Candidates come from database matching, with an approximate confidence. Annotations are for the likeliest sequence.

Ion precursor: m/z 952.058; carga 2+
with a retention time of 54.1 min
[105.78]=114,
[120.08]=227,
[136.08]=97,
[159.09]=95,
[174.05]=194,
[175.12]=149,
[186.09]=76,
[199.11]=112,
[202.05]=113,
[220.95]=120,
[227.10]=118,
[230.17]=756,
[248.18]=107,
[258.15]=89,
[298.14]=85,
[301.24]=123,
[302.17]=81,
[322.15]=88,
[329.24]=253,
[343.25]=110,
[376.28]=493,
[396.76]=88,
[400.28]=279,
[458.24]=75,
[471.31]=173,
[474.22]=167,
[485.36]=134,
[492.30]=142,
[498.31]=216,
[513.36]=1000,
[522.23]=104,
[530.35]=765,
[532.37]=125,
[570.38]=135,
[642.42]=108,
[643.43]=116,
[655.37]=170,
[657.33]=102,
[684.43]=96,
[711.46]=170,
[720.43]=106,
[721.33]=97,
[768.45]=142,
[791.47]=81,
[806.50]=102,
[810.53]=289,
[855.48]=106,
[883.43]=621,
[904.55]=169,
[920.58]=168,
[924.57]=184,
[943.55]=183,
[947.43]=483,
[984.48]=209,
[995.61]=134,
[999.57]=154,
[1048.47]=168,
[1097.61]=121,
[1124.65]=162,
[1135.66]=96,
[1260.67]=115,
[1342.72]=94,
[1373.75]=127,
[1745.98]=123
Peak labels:
y1: 376.28
y3: 530.35
y4: 643.43
y5: 806.50
y8: 1135.66
b1: 329.24
b2: 492.30
b3: 655.37
b4: 768.45
b5: 855.48
b7: 1097.61
b8: 1260.67
b9: 1373.75
a1: 301.24
parent-NH3 2+: 943.55
imm. Y: 136.08
tag ion: 230.17
Call: (+229.16)-VYYLSLEYLPGK(+229.16)
Est. probability: 99%
Modified residues: a TMT 6/10/11-plex tag on the N-terminus and a TMT 6/10/11-plex tag on K12
Elemental formula: C87[13C]8H145N15[15N]2O23
Theoretical neutral mass: 1902.0908 Da
Backbone bonds with an ion: 9 of 11
Protein: Alpha-1,4 glucan phosphorylase (DQK91_00720, A0A6P1ZKK9)
Protein positions: 91-102
Organism: Oceanidesulfovibrio marinus
Measured neutral mass: 1902.101 Da
Residues the ladder does not order: L6-E7, P10-G11

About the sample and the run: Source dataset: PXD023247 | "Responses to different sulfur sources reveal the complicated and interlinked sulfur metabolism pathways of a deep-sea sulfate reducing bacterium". The sample derives from Oceanidesulfovibrio marinus. The sample: run type: fraction series; strain: CS1; material: cells. Protease used: trypsin. Setup: Q Exactive Plus, HCD.